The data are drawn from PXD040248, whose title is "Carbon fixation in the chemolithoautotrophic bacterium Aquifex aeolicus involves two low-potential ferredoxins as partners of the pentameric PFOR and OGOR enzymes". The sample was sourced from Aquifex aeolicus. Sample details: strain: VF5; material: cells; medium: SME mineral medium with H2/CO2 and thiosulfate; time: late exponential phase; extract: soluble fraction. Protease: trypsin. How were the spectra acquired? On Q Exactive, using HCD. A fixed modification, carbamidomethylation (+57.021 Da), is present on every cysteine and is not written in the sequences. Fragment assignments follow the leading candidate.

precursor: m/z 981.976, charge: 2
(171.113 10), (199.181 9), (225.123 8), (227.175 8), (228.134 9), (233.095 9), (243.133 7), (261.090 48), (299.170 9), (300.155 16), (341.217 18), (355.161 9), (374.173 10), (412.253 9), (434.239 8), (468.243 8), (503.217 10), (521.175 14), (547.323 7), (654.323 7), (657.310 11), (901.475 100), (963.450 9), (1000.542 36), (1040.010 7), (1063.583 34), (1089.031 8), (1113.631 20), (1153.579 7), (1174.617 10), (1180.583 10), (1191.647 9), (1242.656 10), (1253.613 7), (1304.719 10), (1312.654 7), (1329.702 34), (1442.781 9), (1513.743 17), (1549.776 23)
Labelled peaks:
434.24: y3 +WTK
547.32: y4 +L
901.48: y7 +PQE
1000.54: y8 +V
1113.63: y9 +I
1242.66: y10 +E
1329.70: y11 +S
1442.78: y12 +L
261.09: b2 +ME
521.18: b4 +ME
233.10: a2
225.12: internal EL-H2O
243.13: internal EL
355.16: internal PQE
374.17: internal MEL
468.24: internal PQEL
503.22: internal EMEL
654.32: internal PQELW
Assignment: MEMELSEIVPQELWTK
Estimated confidence: high, 99%
Alternative assignments: n/a
Formula: C87H139N19O28S2 | Calculated mass: 1961.9478 Da | Share of listed intensity explained: 58% | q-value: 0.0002 | From protein: Endonuclease III (mutY3, O66786) | Protein's organism: Aquifex aeolicus | Observed mass: 1961.937 Da
Probable co-eluting peptide: VAEEDLIQPTFVIDFPK, charge 2, m/z 981.02; its peaks: b2 171.11, b3 300.16, b6 657.31, y9 1063.58, y11 1304.72